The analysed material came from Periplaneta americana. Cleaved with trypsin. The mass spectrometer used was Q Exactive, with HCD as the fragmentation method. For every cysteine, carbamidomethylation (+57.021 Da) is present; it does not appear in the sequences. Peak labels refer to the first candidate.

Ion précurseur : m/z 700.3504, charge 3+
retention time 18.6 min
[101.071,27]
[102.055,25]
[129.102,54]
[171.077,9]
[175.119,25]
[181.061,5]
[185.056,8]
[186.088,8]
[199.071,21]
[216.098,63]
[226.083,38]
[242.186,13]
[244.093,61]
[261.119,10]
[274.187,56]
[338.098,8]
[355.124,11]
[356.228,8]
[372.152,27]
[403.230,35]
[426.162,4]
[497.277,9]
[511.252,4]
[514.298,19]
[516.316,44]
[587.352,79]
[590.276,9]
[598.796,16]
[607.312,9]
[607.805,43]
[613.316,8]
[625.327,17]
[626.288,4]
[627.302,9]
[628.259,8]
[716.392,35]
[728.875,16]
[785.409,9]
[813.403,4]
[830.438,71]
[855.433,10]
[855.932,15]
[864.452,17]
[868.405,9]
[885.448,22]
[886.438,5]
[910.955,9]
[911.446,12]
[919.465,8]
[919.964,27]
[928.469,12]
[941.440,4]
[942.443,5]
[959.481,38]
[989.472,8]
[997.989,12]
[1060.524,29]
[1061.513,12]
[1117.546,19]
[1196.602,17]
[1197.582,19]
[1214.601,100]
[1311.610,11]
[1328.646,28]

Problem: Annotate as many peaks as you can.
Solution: 175.119 [y1 +R], 274.187 [y2 +V], 403.230 [y3 +E], 516.316 [y4 +I], 587.352 [y5 +A], 716.392 [y6 +E], 830.438 [y7 +N], 959.481 [y8 +E], 1060.524 [y9 +T], 1117.546 [y10 +G], 1214.601 [y11 +P], 607.805 [y11(2+)], 1328.646 [y12 +N], 728.875 [y13(2+) +K], 785.409 [y14(2+) +L], 864.452 [y16(2+) +GT], 244.093 [b2 +NE], 372.152 [b3 +Q], 885.448 [b8], 1196.602 [y11-H2O], 1197.582 [y11-NH3], 598.796 [y11-H2O(2+)], 1311.610 [y12-NH3], 855.932 [y16-NH3(2+)], 919.964 [y17-NH3(2+)], 226.083 [b2-H2O], 355.124 [b3-NH3], 511.252 [b10-H2O(2+)], 216.098 [a2], 186.088 [internal-QG], 242.186 [internal-LK], 356.228 [internal-LKN], 628.259 [internal-PGTENE], 101.071 [imm. Q], 102.055 [imm. E]

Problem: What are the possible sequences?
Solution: NEQGTLKNPGTENEAIEVR
Confidence: 0.99